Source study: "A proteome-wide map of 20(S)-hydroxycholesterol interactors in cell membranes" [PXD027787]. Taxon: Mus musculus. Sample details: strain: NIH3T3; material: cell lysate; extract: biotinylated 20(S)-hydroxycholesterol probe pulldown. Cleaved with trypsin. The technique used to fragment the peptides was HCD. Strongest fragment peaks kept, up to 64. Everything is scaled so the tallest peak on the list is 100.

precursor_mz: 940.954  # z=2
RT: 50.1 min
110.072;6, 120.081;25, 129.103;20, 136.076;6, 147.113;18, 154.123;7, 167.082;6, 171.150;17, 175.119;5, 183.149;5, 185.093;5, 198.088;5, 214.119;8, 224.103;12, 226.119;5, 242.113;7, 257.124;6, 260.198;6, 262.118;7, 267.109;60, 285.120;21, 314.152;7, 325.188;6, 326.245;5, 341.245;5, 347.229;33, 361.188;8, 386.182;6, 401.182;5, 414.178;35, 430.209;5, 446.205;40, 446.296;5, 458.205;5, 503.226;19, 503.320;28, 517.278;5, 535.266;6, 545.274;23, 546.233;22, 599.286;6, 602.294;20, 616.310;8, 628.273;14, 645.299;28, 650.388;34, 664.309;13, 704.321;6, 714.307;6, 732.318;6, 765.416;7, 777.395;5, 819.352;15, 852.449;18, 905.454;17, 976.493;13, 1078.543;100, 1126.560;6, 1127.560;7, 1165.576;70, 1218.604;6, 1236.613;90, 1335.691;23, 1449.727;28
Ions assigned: 120.081 imm(F) | 129.103 y1-H2O+ | 147.113 y1+ | 167.082 int(PS-H2O) | 185.093 int(PS) | 198.088 b2+ | 214.119 int(NV) | 257.124 a3+ | 260.198 y2+ | 262.118 int(FN) | 267.109 b3-H2O+ | 285.120 b3+ | 347.229 y3+ | 361.188 int(FNV) | 414.178 b4-H2O+ | 446.205 int(PSFN) | 446.296 y4+ | 503.320 y5+ | 545.274 int(PSFNV) | 546.233 b5+ | 616.310 int(PSFNVA) | 628.273 b6-NH3+ | 645.299 b6+ | 650.388 y6+ | 765.416 y7+ | 852.449 y8+ | 1078.543 y10+ | 1165.576 y11+ | 1218.604 y12-H2O+ | 1236.613 y12+ | 1335.691 y13+ | 1449.727 y14+
Sequences that fit:
  [Carbamyl]-GPSFNVASPESDFGVSLK: probable
Modified residues: carbamylation on the N-terminus
Calculated mass: 1879.8952 Da
Share of listed intensity explained: 75%
Backbone bonds with an ion: 15 of 17
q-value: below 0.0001
Observed mass: 1879.893 Da
Stretches of unproven order: G1-P2, P9-E10